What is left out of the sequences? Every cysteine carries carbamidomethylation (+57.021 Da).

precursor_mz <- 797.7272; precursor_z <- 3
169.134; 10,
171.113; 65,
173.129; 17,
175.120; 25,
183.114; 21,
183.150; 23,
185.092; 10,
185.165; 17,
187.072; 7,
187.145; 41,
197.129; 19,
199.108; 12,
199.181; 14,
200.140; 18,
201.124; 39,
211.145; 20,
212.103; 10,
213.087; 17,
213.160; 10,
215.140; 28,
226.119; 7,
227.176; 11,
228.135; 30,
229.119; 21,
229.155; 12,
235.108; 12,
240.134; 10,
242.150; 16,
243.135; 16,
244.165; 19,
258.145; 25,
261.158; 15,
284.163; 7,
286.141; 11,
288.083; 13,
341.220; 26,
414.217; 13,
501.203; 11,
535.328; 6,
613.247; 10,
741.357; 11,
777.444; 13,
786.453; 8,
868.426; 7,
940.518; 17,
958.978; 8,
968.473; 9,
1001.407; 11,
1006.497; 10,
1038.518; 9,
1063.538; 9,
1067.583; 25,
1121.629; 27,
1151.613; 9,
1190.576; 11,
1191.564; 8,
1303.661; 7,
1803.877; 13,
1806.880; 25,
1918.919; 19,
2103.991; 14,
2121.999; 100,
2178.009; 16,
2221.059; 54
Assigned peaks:
mz,ion
535.328,y4
777.444,y6
940.518,y7
868.426,y14^2+
1806.880,y15
968.473,y16^2+
2121.999,y18
2221.059,y19
171.113,b2
258.145,y2-17
1918.919,y16-17
2103.991,y18-18
286.141,internal VGE
Best match: AVVGEEALTSDDLLYLEFLQK, carrying a calcium ion in place of two protons (+37.947 Da) at an undetermined site
Match confidence: 40%
Other contenders: none
Neutral mass: 2390.160 Da

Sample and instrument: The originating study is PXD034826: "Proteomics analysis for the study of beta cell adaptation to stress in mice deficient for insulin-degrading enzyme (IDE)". Sample species: Mus musculus. Sample details: strain: NOD; material: pancreatic islets. Proteins were digested with trypsin. Mass spectrometer: timsTOF. Peaks come from MaxQuant's processed lists, in which most multiply charged fragments are given as 1+.